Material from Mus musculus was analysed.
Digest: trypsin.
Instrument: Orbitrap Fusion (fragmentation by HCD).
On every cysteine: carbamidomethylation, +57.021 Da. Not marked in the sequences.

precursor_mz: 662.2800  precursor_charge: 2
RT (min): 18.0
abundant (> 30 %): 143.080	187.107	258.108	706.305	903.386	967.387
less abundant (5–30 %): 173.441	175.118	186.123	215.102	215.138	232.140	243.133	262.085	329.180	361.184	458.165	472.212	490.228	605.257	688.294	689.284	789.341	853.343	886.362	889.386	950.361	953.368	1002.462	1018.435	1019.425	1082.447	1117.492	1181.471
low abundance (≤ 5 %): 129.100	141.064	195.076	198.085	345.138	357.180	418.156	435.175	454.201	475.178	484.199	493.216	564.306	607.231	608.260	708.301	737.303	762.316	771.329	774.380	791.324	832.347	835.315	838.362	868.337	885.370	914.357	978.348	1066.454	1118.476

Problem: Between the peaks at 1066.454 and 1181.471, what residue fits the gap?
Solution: For a gap of 115.017, the match is aspartate (D), with residue mass 115.027.

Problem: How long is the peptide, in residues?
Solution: 12 residues long.

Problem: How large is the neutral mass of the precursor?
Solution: 1322.545 Da, from (m/z − 1.00728) × 2.

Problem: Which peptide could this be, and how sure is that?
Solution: AADVNM[Oxidation]TDEEGR, very high, 99%

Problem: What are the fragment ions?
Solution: 175.118 [y(1)]; 232.140 [y(2)]; 361.184 [y(3)]; 490.228 [y(4)]; 605.257 [y(5)]; 706.305 [y(6)]; 853.343 [y(7)]; 967.387 [y(8)]; 484.199 [y(8)++]; 1066.454 [y(9)]; 1181.471 [y(10)]; 143.080 [b(2)]; 258.108 [b(3)]; 357.180 [b(4)]; 472.212 [y(4)-H2O]; 688.294 [y(6)-H2O]; 689.284 [y(6)-NH3]; 345.138 [y(6)-NH3++]; 789.341 [y(7)-CH4SO]; 835.315 [y(7)-H2O]; 903.386 [y(8)-CH4SO]; 950.361 [y(8)-NH3]; 454.201 [b(5)-NH3]; 187.107 [int DV-CO]; 215.102 [int DV]; 262.085 [int NM[Oxidation]]

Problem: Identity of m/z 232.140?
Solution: The identity of the m/z 232.140 peak is y(2): the last 2 residues (GR), charge 1+.

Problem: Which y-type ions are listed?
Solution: y1, y2, y3, y4, y5, y6, y7, y8, y9 and y10.

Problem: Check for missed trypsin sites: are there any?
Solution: None.

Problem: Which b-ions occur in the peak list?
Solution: b2, b3 and b4.